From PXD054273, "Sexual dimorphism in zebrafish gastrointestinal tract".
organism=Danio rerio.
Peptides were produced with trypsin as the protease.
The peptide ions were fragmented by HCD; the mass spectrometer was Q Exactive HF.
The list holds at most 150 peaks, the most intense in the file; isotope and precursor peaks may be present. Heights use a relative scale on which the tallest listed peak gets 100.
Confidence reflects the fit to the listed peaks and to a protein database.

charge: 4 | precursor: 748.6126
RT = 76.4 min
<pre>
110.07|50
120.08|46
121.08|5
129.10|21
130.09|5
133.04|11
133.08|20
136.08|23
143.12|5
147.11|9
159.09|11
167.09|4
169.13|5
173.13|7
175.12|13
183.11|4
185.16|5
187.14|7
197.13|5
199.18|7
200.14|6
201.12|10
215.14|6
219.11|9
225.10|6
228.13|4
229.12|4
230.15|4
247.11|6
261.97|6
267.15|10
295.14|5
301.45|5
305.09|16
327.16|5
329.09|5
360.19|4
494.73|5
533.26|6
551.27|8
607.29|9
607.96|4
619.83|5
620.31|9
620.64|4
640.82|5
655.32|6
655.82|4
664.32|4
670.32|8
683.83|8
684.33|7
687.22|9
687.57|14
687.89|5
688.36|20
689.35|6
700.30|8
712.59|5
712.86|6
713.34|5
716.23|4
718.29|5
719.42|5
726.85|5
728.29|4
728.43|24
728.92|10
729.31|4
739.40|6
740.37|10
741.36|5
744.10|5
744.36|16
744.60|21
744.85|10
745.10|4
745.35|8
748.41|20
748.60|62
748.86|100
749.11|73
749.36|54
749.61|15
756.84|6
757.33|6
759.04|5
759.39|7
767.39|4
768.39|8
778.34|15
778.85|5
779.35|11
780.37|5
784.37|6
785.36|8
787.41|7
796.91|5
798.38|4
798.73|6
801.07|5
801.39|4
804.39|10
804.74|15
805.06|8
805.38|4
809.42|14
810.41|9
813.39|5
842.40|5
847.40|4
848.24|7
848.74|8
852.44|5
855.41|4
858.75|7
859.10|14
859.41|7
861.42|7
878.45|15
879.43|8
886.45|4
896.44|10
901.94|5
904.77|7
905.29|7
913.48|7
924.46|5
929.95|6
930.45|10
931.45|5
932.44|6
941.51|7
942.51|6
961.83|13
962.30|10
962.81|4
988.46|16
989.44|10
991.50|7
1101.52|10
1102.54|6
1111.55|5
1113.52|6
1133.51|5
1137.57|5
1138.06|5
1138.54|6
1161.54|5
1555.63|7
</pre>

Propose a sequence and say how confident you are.
- SGC[+57.0215]LYHSTVQHELLH[+57.0215]ALGFNHEQTR | probable

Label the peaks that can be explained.
175.12 → y1
533.26 → y4
670.32 → y5
784.37 → y6
988.46 → y8
494.73 → y8++
1101.52 → y9
551.27 → y9++
683.83 → y11++
740.37 → y12++
796.91 → y13++
861.42 → y14++
929.95 → y15++
620.31 → y15+++
1137.57 → y19++
804.39 → y20+++
858.75 → y21+++
896.44 → y22+++
712.59 → y23++++
305.09 → b3
718.29 → b6
1133.51 → b10
700.30 → b12++
756.84 → b13++
813.39 → b14++
607.29 → b15+++
1161.54 → b20++
852.44 → y14-H2O++
744.10 → precursor-H2O++++
744.36 → precursor-NH3++++
748.60 → precursor++++
110.07 → imm(H)
120.08 → imm(F)
133.04 → imm(C(cam))
136.08 → imm(Y)
121.08 → imm(F) 13C
620.64 → y15+++ 13C
684.33 → y11++ 13C
748.86 → precursor++++ 13C
749.11 → precursor++++ 13C2
749.36 → precursor++++ 13C3
930.45 → y15++ 13C
1138.06 → y19++ 13C